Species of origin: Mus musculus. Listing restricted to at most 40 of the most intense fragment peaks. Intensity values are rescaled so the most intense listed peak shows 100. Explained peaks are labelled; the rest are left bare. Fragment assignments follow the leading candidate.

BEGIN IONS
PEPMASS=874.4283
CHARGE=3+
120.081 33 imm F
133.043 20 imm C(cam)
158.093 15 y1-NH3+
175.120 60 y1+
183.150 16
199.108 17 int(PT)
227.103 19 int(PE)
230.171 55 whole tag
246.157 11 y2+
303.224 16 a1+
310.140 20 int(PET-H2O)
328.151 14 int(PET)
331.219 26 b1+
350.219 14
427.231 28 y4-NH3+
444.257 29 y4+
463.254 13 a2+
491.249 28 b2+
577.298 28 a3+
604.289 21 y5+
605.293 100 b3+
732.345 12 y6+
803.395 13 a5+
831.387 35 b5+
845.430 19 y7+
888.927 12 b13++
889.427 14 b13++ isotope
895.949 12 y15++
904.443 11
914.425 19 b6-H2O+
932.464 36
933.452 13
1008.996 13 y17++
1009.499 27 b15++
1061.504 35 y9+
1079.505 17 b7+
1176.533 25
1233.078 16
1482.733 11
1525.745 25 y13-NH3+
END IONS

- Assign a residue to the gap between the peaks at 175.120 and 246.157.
  A gap of 71.037 fits alanine (A), residue mass 71.037.

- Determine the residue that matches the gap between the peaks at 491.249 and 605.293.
  gap=114.044; residue=asparagine (N); residue mass=114.043

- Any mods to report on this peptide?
  Yes, modified as follows: a TMT 6/10/11-plex tag on the N-terminus, carbamidomethylation on C2, deamidation on N11 and carbamidomethylation on C16.

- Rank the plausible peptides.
  [+229.1629]-TC[+57.0215]NPETFPLRN[+0.9840]ESLQC[+57.0215]PTAR (confidence 95%)

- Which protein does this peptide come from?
  Choline transporter-like protein 2 (Slc44a2, Q8BY89), residues 407 to 426.

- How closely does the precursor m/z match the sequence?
  Calculated m/z 874.4265 implies an error of +2.1 ppm.

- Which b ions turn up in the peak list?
  b1, b2, b3, b5, b7, b13 and b15.

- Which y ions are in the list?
  y1, y2, y4, y5, y6, y7, y9, y15 and y17.